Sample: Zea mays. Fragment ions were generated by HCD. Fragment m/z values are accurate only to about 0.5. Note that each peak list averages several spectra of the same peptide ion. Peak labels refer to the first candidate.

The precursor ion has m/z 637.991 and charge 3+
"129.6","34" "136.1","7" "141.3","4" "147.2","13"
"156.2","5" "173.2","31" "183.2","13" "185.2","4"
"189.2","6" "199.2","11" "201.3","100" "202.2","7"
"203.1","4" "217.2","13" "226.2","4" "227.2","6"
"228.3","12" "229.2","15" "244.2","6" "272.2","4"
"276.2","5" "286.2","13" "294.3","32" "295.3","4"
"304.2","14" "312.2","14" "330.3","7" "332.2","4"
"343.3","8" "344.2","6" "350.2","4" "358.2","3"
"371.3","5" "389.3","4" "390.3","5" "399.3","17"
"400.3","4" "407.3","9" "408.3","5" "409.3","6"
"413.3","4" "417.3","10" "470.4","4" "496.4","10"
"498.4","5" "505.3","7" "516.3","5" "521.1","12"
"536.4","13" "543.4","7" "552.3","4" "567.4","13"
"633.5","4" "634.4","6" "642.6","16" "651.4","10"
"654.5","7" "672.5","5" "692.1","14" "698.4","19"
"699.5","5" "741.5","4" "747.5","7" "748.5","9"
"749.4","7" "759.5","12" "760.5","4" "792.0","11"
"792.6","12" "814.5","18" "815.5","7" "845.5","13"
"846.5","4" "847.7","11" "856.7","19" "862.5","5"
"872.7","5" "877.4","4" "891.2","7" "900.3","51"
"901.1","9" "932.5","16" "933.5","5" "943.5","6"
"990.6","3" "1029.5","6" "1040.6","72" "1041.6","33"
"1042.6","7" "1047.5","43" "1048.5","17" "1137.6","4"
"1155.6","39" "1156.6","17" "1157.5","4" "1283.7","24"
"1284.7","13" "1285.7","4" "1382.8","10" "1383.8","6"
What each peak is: 147.2 y(1), 294.3 y(2), 407.3 y(3), 536.4 y(4), 651.4 y(5), 814.5 y(6), 943.5 y(7), 1040.6 y(8), 521.1 y(8)^2, 1155.6 y(9), 1283.7 y(10), 642.6 y(10)^2, 1382.8 y(11), 692.1 y(11)^2, 748.5 y(12)^2, 792.0 y(13)^2, 856.7 y(14)^2, 900.3 y(15)^2, 201.3 b(2), 330.3 b(3), 417.3 b(4), 872.7 b(8), 276.2 y(2)-H2O, 634.4 y(5)-NH3, 1137.6 y(9)-H2O, 847.7 y(14)-H2O^2, 183.2 b(2)-H2O, 312.2 b(3)-H2O, 399.3 b(4)-H2O, 173.2 a(2), 136.1 imm(Y), 400.3 b(4)-H2O isotope, 815.5 y(6) isotope, 1041.6 y(8) isotope, 1156.6 y(9) isotope, 1284.7 y(10) isotope, 1383.8 y(11) isotope
Best match: ISESIVKDPEYDELFK (confident)
Modified residues: none; Elemental formula: C87H134N18O30; Bonds covered: 15 of 15; Protein match: Acyclic sesquiterpene synthase (TPS1, Q84ZW8); Position in protein: 452-467